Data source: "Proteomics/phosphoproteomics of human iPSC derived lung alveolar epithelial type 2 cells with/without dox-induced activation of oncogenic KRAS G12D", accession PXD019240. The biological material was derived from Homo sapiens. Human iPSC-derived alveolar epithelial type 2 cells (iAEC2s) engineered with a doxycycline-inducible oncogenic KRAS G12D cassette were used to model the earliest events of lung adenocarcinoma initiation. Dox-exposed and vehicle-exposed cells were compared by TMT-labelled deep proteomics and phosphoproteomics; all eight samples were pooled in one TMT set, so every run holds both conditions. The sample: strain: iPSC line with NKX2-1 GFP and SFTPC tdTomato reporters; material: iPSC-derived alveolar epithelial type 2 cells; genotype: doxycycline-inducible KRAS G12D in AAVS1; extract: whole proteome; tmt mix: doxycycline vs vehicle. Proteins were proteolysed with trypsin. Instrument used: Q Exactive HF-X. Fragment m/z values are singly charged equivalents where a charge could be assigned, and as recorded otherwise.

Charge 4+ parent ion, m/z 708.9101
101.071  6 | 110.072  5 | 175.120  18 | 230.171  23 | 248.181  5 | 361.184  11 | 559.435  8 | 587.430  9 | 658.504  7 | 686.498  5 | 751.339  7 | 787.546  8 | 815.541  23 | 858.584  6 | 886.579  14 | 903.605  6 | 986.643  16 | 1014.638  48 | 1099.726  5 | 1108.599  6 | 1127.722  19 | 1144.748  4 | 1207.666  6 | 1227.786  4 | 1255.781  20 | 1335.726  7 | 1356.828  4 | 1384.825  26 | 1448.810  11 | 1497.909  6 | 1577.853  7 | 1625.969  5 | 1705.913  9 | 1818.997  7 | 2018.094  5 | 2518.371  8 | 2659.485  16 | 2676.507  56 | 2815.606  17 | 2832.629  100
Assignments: p 2832.63, b5 1014.64, b8 1384.83, b3 815.54, whole tag 230.17, b7 1255.78, b6 1127.72, y1 175.12, a5 986.64, b4 886.58, y3 361.18, y10 1448.81, b1 587.43, y12 1705.91, a3 787.55, a1 559.44, y11 1577.85, a2 658.50, y6 751.34, y13 1819.00, y9 1335.73, b9 1497.91, y8 1207.67, y7 1108.60, a4 858.58, immonium Q 101.07, y15 2018.09, b2 686.50, a6 1099.73, b10 1625.97, a7 1227.79, a8 1356.83
Interpretation: [+229.1629]-K[+229.1629]VEAQLQELQVK[+229.1629]FNEGER (prob. 0.99)
Modifications: a TMT 6/10/11-plex tag on the N-terminus, a TMT 6/10/11-plex tag on K1 and a TMT 6/10/11-plex tag on K12 | Share of listed intensity explained: 80% | Cleavages seen: 14 of 17 | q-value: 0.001 | Protein: Myosin-9 (MYH9, P35579) | Location: 1249-1266 | Species: Homo sapiens | Observed mass: 2831.611 Da